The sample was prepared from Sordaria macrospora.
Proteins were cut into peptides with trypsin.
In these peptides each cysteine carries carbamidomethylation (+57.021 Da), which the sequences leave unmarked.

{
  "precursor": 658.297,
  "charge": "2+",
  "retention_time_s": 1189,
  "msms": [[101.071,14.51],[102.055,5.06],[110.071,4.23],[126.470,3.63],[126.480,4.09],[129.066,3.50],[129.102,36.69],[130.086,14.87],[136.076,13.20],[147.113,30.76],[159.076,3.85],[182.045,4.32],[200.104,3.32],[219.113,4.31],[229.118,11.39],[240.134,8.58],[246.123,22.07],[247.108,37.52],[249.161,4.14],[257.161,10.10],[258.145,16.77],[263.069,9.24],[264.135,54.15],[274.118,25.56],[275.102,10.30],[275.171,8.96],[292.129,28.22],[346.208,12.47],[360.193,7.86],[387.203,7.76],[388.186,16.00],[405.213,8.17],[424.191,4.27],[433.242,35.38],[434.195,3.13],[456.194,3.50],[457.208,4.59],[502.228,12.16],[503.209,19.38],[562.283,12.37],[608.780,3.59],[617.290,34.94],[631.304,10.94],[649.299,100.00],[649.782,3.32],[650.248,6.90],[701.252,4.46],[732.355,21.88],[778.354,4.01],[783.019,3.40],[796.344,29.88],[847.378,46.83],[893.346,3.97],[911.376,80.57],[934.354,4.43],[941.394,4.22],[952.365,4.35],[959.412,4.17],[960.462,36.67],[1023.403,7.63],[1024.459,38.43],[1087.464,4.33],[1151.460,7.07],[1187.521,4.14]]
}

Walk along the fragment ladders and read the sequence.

The uncharged mass of the precursor at m/z 658.297 (2+) is 1314.579 Da.

y ladder from the C-terminus, baseline water + proton = 19.018:
y1 147.113: +128.095 = K
y2 275.171: +128.058 = Q
y3 346.208: +71.037 = A
y4 433.242: +87.034 = S
y5 562.283: +129.041 = E
y7 796.344: +234.061 = perhaps M(+15.99) + S (order unknown)
y8 911.376: +115.032 = D
y9 1024.459: +113.083 = L/I
y10 1187.521: +163.062 = Y
From the final y ion to the full peptide (MH+): 128.07 = Q

b ladder, read from the N-terminal end, beginning with a proton (1.007):
b2 292.129: +291.122 = perhaps Q + Y (order unknown)
b3 405.213: +113.084 = L/I

From these steps alone: QYLD(234.061 Da)ESAQK. Read L as L or I.

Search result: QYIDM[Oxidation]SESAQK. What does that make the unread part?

234.061 = M[Oxidation]S (calculated 234.067)
Its calculated mass is 1314.576 Da, and the precursor gives 1314.579.

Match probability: 99%
Explained peaks: 911.376 y8, 264.135 a2, 847.378 y8-CH4SO, 1024.459 y9, 129.102 y1-H2O, 960.462 y9-CH4SO, 433.242 y4, 147.113 y1, 796.344 y7, 292.129 b2, 274.118 b2-H2O, 732.355 y7-CH4SO, 503.209 b4-NH3, 258.145 y2-NH3, 388.186 b3-NH3, 130.086 y1-NH3, 101.071 a1, 136.076 immonium Y, 346.208 y3, 562.283 y5, 502.228 b4-H2O, 229.118 ID internal, 631.304 y6-H2O, 275.102 b2-NH3, 257.161 y2-H2O, 263.069 DM[Oxidation] internal, 275.171 y2, 405.213 b3, 387.203 b3-H2O, 1023.403 b9-H2O, 1151.460 b10-H2O, 650.248 b5-NH3, 102.055 immonium E, 952.365 b8-H2O, 424.191 y8-CH4SO 2+, 1187.521 y10, 159.076 SA internal, 456.194 y8 2+, 649.782 prec-NH3 2+, 200.104 AQ internal